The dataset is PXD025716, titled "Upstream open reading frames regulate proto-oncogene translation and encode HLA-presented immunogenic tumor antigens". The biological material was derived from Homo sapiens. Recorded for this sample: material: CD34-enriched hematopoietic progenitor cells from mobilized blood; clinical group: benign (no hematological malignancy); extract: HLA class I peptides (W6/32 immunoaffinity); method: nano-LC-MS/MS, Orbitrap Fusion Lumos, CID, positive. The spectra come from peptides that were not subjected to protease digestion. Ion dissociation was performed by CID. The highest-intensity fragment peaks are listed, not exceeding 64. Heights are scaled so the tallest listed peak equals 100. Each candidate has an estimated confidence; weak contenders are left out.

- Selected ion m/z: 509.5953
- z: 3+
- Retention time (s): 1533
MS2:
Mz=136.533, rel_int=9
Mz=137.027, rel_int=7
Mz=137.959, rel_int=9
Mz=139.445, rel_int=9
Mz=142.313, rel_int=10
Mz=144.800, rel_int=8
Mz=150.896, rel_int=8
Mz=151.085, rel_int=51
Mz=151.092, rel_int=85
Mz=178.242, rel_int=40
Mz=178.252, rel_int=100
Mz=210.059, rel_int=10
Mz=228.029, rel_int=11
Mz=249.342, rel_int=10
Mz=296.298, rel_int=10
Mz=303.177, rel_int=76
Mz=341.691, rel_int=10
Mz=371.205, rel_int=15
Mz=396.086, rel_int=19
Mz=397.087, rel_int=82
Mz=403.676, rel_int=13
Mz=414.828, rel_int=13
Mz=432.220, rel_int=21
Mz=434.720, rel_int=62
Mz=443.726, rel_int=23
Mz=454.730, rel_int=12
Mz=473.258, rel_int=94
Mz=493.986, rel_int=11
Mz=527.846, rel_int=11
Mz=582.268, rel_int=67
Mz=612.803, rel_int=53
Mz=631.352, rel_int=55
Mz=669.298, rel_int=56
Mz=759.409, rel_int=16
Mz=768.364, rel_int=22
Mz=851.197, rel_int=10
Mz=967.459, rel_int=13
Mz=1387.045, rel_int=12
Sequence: RYFDSVQAKEQR 0.99
Precursor error: +0.2 ppm; Matched intensity: 43%; Cleavages seen: 7 of 11; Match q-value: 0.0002; Species: Homo sapiens; Observed mass: 1525.764 Da
Ions assigned: 303.177: y2, 432.220: y3, 631.352: y5, 759.409: y6, 473.258: y8++, 582.268: b4, 669.298: b5, 768.364: b6, 967.459: b8, 612.803: b10++, 371.205: y6-H2O++